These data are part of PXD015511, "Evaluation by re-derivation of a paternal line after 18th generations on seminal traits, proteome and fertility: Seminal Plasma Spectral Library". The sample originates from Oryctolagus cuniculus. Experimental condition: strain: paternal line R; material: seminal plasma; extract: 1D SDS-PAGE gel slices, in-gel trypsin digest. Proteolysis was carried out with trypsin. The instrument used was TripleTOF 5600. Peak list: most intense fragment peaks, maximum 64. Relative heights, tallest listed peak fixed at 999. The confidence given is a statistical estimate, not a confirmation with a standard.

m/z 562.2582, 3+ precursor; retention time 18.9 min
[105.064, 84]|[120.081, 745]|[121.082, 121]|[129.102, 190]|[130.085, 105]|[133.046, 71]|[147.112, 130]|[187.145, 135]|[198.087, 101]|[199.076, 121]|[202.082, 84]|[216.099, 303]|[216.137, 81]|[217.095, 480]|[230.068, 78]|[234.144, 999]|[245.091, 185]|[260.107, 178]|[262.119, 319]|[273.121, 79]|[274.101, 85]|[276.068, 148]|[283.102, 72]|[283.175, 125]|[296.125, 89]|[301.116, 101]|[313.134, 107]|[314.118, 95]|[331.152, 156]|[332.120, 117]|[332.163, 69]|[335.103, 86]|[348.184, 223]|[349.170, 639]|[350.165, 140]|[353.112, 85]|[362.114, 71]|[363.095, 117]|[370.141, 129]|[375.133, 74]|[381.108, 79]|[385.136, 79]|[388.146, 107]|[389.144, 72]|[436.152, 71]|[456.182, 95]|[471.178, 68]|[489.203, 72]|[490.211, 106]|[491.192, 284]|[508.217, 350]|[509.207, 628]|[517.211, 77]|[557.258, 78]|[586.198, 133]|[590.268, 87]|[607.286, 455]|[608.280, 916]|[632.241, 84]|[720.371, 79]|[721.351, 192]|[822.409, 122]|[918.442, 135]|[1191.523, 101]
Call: FNSQGDTNTIVC[Carbamidomethyl]NSK
Match confidence: 99%
Chemical formula: C68H109N21O27S; Mass error: +0.3 ppm
What each peak is:
* 147.112 = y1
* 234.144 = y2
* 348.184 = y3
* 508.217 = y4
* 607.286 = y5
* 720.371 = y6
* 262.119 = b2
* 129.102 = y1-H2O
* 130.085 = y1-NH3
* 216.137 = y2-H2O
* 490.211 = y4-H2O
* 491.192 = y4-NH3
* 1191.523 = y11-NH3
* 245.091 = b2-NH3
* 332.120 = b3-NH3
* 273.121 = internal-SQG
* 274.101 = internal-GDT
* 301.116 = internal-QGD
* 362.114 = internal-C[Carbamidomethyl]NS
* 388.146 = internal-SQGD
* 120.081 = imm(F)
* 121.082 = imm(F) isotope